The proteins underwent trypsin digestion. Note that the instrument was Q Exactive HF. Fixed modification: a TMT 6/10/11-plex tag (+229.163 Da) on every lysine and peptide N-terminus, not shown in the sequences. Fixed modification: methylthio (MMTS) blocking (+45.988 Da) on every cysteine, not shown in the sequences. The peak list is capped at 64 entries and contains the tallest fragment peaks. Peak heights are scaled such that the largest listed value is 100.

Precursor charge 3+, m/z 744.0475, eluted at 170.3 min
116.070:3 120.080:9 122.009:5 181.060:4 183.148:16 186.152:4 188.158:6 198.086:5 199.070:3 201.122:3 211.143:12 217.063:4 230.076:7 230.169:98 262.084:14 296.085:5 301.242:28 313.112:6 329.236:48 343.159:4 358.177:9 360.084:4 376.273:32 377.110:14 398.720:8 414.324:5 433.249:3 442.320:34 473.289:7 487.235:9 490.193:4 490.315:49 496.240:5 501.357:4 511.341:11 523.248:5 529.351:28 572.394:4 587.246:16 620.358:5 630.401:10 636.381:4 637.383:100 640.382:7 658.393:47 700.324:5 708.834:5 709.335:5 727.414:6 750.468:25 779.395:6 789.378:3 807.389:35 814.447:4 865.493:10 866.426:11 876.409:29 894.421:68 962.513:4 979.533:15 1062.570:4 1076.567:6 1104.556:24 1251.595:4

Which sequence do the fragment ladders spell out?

The neutral mass of the precursor (m/z 744.0475, 3+) is 2229.121 Da.

The y-ion series, read from the C-terminus, with a start of 19.018 (water plus a proton):
y1 376.273: +357.255 = K(+229.16)
y2 490.315: +114.042 = N
y3 637.383: +147.068 = F
y4 750.468: +113.085 = L/I
y5 865.493: +115.025 = D
y6 979.533: +114.040 = N
From the last y ion to the intact peptide (MH+): 1250.59 = residues left unassigned

b series read N-terminus first; origin at a proton (1.007):
b1 329.236: +328.229 = V with the terminal +229.16
b2 442.320: +113.084 = L/I
b3 529.351: +87.031 = S
b4 658.393: +129.042 = E
b5 807.389: +148.996 = C(+45.99)
b6 894.421: +87.032 = S
b8 1104.556: +210.135 = a gap, perhaps L/I + P
b9 1251.595: +147.039 = M(+15.99)

Combined: VLSECS(210.135 Da)M(+15.99)NDLFNK. These steps give only the mass of each gap. Mass does not tell L from I, so L stands for either.

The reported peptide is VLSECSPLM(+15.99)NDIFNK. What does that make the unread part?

210.135 = PL (calculated 210.137)
Whole peptide: calculated 2229.125 Da, measured 2229.121.

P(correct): 0.99
Annotation: immonium F (120.080), int PL-CO (183.148), int LS (201.122), int PL (211.143), int ND (230.076), tag ion (230.169), int M(+15.99)N (262.084), a1 (301.242), b1 (329.236), int NDI (343.159), int PLM(+15.99) (358.177), y1 (376.273), int M(+15.99)ND (377.110), a2 (414.324), y5++ (433.249), b2 (442.320), y2-NH3 (473.289), int LM(+15.99)ND (490.193), y2 (490.315), a3 (501.357), b3-H2O (511.341), b3 (529.351), int PLM(+15.99)ND (587.246), y3-NH3 (620.358), a4 (630.401), y3 (637.383), b4-H2O (640.382), b4 (658.393), int PLM(+15.99)NDI (700.324), y4 (750.468), a5 (779.395), b5-H2O (789.378), b5 (807.389), y5 (865.493), a6 (866.426), b6-H2O (876.409), b6 (894.421), y6-NH3 (962.513), y6 (979.533), y7-CH4SO (1062.570), a8 (1076.567), b8 (1104.556), b9 (1251.595)